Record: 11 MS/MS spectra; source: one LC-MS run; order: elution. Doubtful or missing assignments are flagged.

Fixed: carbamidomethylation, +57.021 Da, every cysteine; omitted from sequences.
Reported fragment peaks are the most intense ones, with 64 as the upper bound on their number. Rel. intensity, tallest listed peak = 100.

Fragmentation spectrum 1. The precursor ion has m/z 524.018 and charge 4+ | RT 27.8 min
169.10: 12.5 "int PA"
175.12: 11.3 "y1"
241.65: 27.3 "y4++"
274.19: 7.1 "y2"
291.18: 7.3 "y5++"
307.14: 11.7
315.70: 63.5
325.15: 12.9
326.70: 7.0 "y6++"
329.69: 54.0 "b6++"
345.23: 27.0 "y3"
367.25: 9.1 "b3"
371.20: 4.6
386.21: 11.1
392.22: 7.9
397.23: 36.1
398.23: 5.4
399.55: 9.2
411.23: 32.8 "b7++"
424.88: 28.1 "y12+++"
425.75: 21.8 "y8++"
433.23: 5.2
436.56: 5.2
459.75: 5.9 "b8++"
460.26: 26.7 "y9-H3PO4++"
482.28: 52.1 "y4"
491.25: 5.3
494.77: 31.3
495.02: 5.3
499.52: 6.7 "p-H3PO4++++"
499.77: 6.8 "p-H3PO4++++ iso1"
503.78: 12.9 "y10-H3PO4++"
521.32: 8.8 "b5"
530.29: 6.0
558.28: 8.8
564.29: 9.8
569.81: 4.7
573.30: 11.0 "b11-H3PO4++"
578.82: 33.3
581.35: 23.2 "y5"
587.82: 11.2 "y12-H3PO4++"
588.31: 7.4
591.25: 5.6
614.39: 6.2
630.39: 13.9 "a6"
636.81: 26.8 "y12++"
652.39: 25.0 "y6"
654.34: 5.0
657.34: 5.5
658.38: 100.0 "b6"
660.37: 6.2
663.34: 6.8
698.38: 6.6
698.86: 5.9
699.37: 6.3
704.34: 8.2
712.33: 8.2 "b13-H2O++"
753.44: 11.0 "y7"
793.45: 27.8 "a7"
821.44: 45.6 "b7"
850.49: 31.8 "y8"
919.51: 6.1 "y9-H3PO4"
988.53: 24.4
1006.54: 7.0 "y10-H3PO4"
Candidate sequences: {"PIRPGHYPASS[Phospho]PTAVHAVR": "98%"}

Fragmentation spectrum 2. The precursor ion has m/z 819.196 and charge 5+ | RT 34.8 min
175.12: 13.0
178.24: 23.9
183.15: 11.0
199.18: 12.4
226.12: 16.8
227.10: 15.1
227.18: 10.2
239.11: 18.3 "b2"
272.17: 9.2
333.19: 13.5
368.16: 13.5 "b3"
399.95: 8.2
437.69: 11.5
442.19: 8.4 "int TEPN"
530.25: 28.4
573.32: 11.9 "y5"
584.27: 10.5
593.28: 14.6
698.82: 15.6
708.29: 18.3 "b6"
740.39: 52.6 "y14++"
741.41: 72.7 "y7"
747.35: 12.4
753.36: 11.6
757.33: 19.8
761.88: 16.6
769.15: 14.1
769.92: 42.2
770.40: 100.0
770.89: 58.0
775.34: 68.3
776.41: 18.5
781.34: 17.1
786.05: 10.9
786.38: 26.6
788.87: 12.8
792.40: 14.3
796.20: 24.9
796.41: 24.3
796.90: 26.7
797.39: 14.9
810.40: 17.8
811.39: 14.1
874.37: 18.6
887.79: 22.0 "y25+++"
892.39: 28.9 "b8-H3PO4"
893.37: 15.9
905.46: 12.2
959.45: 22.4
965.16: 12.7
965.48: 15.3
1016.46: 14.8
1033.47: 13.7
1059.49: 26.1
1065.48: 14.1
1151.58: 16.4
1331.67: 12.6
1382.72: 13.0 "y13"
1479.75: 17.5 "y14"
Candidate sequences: {"HTEPNETT[Phospho]PLTEPEKGPVETKSEPPESEAKPAPTEVK via the M+1 peak": "60%", "HTEPNET[Phospho]TPLTEPEKGPVETKSEPPESEAKPAPTEVK via the M+1 peak": "20%", "HTEPNETTPLT[Phospho]EPEKGPVETKSEPPESEAKPAPTEVK via the M+1 peak": "5%"}

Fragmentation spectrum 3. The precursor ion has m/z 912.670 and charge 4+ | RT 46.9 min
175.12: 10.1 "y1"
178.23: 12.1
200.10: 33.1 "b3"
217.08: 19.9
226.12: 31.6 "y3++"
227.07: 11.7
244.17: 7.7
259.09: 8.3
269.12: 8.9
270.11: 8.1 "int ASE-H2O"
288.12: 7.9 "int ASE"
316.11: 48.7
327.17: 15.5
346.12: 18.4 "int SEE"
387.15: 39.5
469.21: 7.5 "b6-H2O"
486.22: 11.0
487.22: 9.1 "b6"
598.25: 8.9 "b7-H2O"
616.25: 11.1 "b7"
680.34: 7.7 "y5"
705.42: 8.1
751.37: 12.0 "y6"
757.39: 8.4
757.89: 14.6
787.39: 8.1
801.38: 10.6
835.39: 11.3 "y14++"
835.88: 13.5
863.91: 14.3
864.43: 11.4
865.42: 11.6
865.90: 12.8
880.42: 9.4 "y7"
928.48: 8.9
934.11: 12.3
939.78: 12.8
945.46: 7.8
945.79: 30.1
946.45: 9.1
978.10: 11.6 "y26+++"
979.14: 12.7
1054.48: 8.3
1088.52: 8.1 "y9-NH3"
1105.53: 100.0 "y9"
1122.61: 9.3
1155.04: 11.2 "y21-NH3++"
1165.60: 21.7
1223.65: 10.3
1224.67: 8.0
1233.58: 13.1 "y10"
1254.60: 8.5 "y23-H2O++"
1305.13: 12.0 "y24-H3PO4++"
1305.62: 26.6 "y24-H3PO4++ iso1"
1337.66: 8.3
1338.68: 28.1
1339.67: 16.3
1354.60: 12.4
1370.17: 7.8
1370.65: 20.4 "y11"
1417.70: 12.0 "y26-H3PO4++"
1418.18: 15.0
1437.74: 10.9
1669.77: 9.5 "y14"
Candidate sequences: {"AGAASEEVPQT[Phospho]SLSSARPGTPSDHQPQEATQFER via the M+1 peak": "90%"}

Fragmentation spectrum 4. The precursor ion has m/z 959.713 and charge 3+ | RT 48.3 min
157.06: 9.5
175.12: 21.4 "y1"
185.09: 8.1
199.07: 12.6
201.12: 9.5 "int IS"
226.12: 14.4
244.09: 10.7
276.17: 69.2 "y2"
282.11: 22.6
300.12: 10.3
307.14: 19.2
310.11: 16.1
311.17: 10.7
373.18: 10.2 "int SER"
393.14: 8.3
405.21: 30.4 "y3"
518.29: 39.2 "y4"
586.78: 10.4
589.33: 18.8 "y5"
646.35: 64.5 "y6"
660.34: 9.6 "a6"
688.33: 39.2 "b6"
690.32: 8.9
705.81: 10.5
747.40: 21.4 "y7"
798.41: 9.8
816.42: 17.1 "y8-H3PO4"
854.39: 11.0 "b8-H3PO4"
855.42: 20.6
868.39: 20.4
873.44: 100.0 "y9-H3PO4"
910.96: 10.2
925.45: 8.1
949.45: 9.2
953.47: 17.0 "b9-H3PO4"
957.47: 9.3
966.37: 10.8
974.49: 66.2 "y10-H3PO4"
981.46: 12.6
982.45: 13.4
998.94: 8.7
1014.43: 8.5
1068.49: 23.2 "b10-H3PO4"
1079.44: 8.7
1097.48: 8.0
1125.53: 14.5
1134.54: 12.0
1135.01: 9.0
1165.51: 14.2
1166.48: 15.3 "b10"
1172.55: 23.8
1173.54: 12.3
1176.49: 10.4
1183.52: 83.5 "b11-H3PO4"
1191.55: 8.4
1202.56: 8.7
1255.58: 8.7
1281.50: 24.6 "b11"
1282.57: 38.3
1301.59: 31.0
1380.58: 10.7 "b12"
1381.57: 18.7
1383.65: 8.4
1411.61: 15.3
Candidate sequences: {"SDISERPS[Phospho]VDDVES[Phospho]ETGS[Phospho]TGALETR": "80%", "S[Phospho]DISERPSVDDVES[Phospho]ETGS[Phospho]TGALETR": "10%", "SDIS[Phospho]ERPSVDDVES[Phospho]ETGS[Phospho]TGALETR": "5%"}

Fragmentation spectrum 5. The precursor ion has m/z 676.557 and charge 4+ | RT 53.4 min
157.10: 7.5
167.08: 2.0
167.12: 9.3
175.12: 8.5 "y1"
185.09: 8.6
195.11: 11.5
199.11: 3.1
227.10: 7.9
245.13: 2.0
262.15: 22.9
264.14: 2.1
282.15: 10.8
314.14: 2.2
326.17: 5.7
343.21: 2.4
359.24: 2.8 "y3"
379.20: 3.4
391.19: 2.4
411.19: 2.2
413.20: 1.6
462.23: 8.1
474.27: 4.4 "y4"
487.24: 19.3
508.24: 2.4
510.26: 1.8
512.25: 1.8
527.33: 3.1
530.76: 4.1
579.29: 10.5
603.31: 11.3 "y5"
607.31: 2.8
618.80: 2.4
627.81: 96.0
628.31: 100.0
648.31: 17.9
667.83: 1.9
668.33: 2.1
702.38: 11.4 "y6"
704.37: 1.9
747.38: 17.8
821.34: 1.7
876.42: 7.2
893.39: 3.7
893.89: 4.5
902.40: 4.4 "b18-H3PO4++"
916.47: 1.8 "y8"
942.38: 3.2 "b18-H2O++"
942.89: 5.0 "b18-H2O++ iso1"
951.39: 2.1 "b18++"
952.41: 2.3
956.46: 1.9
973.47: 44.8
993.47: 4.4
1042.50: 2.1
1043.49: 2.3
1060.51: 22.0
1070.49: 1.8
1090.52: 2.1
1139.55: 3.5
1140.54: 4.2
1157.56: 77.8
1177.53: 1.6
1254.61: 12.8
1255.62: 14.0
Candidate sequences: {"EGSVS[Phospho]PKEDGAHPADTQDVVEDALR via the M+1 peak": "60%", "EGS[Phospho]VSPKEDGAHPADTQDVVEDALR via the M+1 peak": "20%", "EGSVSPKEDGAHPADT[Phospho]QDVVEDALR via the M+1 peak": "10%"}

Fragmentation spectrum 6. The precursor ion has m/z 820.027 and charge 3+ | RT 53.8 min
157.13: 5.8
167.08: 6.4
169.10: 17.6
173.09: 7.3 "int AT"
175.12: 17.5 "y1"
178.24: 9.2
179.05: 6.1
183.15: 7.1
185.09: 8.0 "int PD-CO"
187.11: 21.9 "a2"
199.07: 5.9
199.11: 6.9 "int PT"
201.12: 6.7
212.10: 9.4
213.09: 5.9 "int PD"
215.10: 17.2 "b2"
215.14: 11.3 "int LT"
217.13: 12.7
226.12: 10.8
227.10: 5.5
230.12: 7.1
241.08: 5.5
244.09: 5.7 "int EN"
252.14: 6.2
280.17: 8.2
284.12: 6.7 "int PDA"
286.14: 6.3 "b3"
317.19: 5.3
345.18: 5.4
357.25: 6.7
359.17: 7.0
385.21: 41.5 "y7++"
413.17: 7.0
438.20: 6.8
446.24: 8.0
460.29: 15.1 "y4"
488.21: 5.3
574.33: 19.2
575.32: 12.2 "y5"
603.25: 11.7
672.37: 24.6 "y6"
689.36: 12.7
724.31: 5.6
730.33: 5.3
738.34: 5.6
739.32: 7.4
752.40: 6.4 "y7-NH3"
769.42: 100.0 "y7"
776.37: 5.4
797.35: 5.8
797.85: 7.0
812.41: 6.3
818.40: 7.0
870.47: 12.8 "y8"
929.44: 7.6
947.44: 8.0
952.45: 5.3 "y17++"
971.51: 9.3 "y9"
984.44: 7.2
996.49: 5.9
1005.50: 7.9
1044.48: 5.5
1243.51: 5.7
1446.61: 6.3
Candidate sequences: {"DVATS[Phospho]PIS[Phospho]PTENNTTPPDALTR via the M+1 peak": "65%", "DVAT[Phospho]SPIS[Phospho]PTENNTTPPDALTR via the M+1 peak": "10%", "DVATS[Phospho]PISPT[Phospho]ENNTTPPDALTR via the M+1 peak": "5%"}

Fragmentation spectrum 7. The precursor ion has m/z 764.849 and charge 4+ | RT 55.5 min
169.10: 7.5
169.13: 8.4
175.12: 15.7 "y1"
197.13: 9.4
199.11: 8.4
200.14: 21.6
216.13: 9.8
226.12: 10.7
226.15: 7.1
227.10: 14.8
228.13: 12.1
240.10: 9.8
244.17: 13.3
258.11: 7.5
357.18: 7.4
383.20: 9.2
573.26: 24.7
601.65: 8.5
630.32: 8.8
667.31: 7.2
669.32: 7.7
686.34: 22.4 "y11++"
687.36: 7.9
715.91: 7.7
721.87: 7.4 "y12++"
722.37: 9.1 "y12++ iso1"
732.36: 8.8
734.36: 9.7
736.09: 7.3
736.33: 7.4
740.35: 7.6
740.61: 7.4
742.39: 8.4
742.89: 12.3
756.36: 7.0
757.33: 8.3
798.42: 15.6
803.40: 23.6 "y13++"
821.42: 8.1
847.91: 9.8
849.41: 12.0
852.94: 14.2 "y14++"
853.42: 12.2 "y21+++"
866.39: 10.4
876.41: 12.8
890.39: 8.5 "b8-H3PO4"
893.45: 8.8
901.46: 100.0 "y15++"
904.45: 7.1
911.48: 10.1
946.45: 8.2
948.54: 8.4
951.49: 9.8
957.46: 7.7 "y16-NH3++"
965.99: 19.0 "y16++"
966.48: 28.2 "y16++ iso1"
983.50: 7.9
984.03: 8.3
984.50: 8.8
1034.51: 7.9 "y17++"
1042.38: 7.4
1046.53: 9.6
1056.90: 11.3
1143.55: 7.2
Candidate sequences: {"N[Deamidated]S[Phospho]KSPTEYHEPVYANPFCRPVTPQR via the M+1 peak": "75%", "NSKS[Phospho]PTEYHEPVYANPFCRPVTPQR via the M+2 peak": "10%"}

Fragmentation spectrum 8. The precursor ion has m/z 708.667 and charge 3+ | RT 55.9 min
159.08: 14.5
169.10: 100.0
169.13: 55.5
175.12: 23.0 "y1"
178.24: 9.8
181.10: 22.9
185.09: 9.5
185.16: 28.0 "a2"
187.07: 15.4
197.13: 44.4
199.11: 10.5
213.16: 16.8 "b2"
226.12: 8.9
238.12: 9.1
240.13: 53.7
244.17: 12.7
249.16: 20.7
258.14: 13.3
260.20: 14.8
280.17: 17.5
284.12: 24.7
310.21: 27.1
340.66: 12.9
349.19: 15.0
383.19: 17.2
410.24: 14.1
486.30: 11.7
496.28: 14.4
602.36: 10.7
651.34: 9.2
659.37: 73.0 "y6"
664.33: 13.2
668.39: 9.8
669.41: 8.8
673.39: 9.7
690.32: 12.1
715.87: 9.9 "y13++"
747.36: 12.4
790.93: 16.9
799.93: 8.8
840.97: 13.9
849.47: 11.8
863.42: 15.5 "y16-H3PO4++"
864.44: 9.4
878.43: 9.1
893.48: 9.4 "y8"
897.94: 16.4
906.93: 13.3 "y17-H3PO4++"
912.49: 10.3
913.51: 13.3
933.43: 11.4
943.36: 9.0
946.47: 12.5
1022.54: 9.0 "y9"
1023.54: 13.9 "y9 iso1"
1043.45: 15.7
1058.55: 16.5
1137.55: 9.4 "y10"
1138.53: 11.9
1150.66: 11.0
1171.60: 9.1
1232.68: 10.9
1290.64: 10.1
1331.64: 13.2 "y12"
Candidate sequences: {"LVSS[Phospho]PEVGHDEFSTQALAR via the M+1 peak": "80%", "LVS[Phospho]SPEVGHDEFSTQALAR via the M+1 peak": "5%"}

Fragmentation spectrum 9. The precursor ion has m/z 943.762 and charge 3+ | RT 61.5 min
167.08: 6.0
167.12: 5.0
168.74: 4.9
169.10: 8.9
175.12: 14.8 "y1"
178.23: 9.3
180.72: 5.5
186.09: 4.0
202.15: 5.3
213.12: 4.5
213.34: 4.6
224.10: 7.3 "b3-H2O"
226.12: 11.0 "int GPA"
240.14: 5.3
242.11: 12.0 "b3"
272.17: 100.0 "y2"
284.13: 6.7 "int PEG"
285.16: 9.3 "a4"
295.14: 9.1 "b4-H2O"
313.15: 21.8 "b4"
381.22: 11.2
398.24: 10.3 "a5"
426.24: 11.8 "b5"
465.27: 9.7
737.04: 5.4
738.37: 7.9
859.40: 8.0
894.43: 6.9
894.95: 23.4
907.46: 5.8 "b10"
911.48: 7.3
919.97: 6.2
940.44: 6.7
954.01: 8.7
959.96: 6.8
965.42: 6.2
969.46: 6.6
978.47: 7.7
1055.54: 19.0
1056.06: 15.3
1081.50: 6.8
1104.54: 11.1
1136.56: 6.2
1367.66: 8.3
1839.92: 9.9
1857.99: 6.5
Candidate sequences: {"SGPALPPEGTLARS[Phospho]PS[Phospho]IDS[Phospho]IQKDPR": "50%", "SGPALPPEGT[Phospho]LARS[Phospho]PSIDS[Phospho]IQKDPR": "10%", "SGPALPPEGT[Phospho]LARS[Phospho]PS[Phospho]IDSIQKDPR": "5%"}

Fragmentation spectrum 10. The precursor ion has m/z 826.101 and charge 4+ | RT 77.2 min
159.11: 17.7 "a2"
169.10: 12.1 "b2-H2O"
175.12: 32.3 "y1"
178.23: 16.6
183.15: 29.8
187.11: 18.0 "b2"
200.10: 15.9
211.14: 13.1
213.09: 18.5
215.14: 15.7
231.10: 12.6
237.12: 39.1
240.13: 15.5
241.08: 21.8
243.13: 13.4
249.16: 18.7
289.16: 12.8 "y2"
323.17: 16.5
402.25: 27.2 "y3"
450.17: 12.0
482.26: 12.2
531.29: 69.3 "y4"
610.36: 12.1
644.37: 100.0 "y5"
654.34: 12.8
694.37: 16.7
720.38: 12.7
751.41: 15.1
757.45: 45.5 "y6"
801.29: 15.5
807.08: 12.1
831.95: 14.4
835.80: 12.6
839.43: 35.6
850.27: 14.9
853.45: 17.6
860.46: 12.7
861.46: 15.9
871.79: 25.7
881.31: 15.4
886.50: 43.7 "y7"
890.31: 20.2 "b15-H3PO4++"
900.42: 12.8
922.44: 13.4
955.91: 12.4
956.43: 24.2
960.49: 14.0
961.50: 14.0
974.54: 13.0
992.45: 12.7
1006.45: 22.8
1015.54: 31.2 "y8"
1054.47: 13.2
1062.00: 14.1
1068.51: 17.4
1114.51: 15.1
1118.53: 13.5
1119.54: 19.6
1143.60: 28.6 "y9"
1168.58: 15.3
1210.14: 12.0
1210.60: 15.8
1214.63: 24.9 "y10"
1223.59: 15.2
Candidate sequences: {"SVVNS[Phospho]PHHS[Phospho]TQS[Phospho]DTCPLAQEEILEINR": "15%", "SVVNS[Phospho]PHHS[Phospho]T[Phospho]QSDTCPLAQEEILEINR": "10%", "SVVNS[Phospho]PHHSTQS[Phospho]DT[Phospho]CPLAQEEILEINR": "10%", "SVVNS[Phospho]PHHST[Phospho]QS[Phospho]DTCPLAQEEILEINR": "10%"}

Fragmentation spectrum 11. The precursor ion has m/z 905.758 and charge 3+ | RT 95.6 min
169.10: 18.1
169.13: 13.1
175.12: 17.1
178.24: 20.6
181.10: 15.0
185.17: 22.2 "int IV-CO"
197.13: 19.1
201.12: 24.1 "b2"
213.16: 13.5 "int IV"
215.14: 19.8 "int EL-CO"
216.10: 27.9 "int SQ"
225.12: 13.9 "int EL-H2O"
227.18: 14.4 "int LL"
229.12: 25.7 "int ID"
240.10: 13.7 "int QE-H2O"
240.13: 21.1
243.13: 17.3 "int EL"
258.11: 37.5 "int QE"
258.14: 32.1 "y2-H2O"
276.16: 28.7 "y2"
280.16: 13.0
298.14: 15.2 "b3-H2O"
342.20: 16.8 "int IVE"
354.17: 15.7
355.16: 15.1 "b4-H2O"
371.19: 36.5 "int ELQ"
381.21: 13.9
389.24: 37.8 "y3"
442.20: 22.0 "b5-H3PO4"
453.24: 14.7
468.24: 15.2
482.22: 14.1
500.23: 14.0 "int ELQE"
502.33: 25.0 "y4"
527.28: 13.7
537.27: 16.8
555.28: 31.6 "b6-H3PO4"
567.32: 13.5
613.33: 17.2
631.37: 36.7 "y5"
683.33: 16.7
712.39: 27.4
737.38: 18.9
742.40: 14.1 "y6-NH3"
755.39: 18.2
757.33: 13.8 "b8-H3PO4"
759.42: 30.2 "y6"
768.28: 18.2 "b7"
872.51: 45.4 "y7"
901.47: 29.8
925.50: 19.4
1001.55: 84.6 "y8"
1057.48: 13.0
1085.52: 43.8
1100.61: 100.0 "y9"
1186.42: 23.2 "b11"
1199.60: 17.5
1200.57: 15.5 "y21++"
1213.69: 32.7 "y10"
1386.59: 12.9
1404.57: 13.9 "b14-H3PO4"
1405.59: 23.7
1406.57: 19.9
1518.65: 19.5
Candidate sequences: {"LSN[Deamidated]GS[Phospho]IDSTDDTSQIVELQELLEK": "90%"}

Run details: The biological source of the sample is Mus musculus. Conditions of this sample: strain: C57; material: sensorimotor cortex homogenate; treatment: alpha-synuclein preformed fibrils; time: 3 months post-injection; extract: phosphopeptide enrichment (PolyMAC). Protein digestion was performed with trypsin. For these measurements the instrument was Orbitrap Fusion Lumos and fragmentation was done by HCD.